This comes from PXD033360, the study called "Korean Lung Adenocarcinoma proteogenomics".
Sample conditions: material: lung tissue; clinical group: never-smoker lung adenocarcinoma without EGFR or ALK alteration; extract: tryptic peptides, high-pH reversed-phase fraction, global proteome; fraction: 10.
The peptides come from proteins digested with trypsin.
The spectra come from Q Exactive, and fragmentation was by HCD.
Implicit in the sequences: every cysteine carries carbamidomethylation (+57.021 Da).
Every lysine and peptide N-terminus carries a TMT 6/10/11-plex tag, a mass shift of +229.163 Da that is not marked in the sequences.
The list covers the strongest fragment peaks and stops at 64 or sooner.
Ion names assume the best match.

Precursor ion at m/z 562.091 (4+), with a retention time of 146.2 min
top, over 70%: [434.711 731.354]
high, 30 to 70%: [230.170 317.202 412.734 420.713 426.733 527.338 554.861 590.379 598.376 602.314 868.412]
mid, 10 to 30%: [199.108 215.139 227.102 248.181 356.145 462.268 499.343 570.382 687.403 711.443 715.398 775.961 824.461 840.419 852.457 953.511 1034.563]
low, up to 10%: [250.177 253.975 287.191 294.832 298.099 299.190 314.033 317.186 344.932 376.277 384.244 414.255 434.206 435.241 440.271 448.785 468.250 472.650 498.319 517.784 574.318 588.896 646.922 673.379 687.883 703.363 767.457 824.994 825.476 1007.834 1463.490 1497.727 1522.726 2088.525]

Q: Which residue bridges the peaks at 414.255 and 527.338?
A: A gap of 113.083 fits leucine or isoleucine (L/I), residue mass 113.084.

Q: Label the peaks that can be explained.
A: y1 +K 376.28 | y5(2+) 448.79 | y6(2+) +V 498.32 | y7(2+) +L 554.86 | y8(2+) +A 590.38 | y9(2+) +L 646.92 | y10(2+) +E 711.44 | y11(2+) +E 775.96 | b1 +S 317.20 | b2 +P 414.26 | b3 +I 527.34 | b4 +A 598.38 | b7 +PEE 953.51 | y5-17(2+) 440.27 | y11-17(2+) 767.46 | a3 499.34 | a4 570.38 | internal PEE 356.15 | whole tag 230.17

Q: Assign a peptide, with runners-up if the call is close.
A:
1. SPIAPEELALVHNLRK: 99%

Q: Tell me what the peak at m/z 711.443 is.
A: The peak at m/z 711.443 is assigned to y10(2+), which represents the last 10 residues (ELALVHNLRK), charge 2+.

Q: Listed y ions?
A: y1, y5, y6, y7, y8, y9, y10 and y11.